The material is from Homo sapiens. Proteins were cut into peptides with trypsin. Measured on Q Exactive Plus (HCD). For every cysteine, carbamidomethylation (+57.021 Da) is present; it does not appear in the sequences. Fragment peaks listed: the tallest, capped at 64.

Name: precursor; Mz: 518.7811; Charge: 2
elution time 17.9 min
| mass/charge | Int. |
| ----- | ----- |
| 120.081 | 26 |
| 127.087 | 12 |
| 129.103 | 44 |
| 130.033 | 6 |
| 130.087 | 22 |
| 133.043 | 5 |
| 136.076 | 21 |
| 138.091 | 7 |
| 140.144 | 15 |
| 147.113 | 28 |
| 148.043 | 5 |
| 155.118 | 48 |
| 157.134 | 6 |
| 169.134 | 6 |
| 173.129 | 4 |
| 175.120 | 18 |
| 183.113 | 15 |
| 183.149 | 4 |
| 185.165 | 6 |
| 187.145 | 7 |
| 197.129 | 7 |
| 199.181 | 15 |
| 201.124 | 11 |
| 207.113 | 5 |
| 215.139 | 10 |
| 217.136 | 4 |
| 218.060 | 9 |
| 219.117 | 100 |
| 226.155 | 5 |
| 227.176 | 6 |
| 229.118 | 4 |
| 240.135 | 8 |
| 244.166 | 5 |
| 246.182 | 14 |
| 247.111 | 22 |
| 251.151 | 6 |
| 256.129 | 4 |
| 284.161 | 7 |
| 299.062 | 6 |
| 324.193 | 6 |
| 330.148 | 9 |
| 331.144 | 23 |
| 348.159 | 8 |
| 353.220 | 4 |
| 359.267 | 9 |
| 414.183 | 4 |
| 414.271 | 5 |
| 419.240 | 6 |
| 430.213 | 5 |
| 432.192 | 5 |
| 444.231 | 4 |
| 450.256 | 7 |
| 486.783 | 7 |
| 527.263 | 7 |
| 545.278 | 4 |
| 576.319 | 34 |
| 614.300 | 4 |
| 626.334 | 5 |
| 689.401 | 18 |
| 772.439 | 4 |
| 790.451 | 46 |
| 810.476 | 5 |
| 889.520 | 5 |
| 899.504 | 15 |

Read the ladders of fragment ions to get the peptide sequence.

The 2+ precursor ion, m/z 518.7811, has neutral mass 1035.548 Da.

We read the y series from the C-terminus, starting from water plus a proton (19.018):
y1 147.113: +128.095 = K
y2 246.182: +99.069 = V
y3 359.267: +113.085 = L/I
y5 576.319: +217.052 = a gap that fits C(+57.02) + G (order open)
y6 689.401: +113.082 = L/I
y7 790.451: +101.050 = T
y8 889.520: +99.069 = V
MH+ minus the last y ion: 147.03 = M(+15.99)

For the b series, read from the N-terminus and start from a proton (1.007):
b2 247.111: +246.104 = a gap that fits M(+15.99) + V (order open)
b3 348.159: +101.048 = T

Partial sequence: M[+15.9949]VTL[217.052]LVK. I and L are not distinguished.

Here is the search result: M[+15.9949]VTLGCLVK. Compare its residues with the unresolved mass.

GC[+57.0215] weighs 217.052, for the gap of 217.052.
Whole peptide: calculated 1035.546 Da, measured 1035.548.

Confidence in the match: almost certain, 99%
Peak assignments: 219.117 = a2, 790.451 = y7, 129.103 = y1-H2O, 576.319 = y5, 147.113 = y1, 331.144 = int(LGC), 247.111 = b2, 130.087 = y1-NH3, 689.401 = y6, 183.113 = b2-CH4SO, 246.182 = y2, 201.124 = int(VT), 215.139 = int(TL), 359.267 = y3, 330.148 = b3-H2O, 218.060 = int(GC), 348.159 = b3, 187.145 = int(TL-CO), 284.161 = b3-CH4SO, 486.783 = p-CH4SO++, 197.129 = int(TL-H2O), 889.520 = y8, 432.192 = int(TLGC), 430.213 = int(GCLV), 133.043 = imm C(cam), 444.231 = int(LGCL), 173.129 = int(VT-CO), 614.300 = b6-CH4SO, 772.439 = y7-H2O